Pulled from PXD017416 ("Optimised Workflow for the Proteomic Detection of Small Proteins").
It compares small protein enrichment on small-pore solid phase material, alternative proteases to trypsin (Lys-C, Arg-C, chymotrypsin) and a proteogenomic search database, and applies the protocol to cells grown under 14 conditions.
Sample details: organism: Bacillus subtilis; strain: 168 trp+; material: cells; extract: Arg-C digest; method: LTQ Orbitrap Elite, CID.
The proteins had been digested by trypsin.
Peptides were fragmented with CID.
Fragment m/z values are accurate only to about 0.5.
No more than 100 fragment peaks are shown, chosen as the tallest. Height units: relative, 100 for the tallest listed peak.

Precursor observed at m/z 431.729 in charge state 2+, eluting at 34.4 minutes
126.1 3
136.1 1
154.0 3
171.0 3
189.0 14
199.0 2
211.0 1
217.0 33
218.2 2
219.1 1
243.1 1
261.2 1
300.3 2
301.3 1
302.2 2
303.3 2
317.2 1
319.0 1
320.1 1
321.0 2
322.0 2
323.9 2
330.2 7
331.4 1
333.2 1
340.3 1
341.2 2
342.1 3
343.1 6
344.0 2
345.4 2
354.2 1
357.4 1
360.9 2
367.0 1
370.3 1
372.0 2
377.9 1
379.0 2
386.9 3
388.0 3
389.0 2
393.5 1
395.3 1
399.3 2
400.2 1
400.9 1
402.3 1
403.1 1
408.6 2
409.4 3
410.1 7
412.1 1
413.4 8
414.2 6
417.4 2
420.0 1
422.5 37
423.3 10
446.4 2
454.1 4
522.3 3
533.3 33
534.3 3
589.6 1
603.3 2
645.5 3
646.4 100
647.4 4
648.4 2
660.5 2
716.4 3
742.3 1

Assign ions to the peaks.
{"218.2": "y2 +AK", "446.4": "y4 +EV", "533.3": "y5 +S", "646.4": "y6 +I", "217.0": "b2 +SE", "330.2": "b3 +I", "716.4": "b7", "399.3": "b4-H2O", "189.0": "a2", "422.5": "p-H2O²⁺", "534.3": "y5+i", "647.4": "y6+i"}

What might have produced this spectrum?
SEISEVAK, 99%

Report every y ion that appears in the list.
y2, y4, y5 and y6.

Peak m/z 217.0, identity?
It is b2 at m/z 217.0: the first 2 residues (SE), charge 1+.

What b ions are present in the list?
b2, b3 and b7.

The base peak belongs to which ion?
It is y6 at m/z 646.4: the last 6 residues (ISEVAK), charge 1+.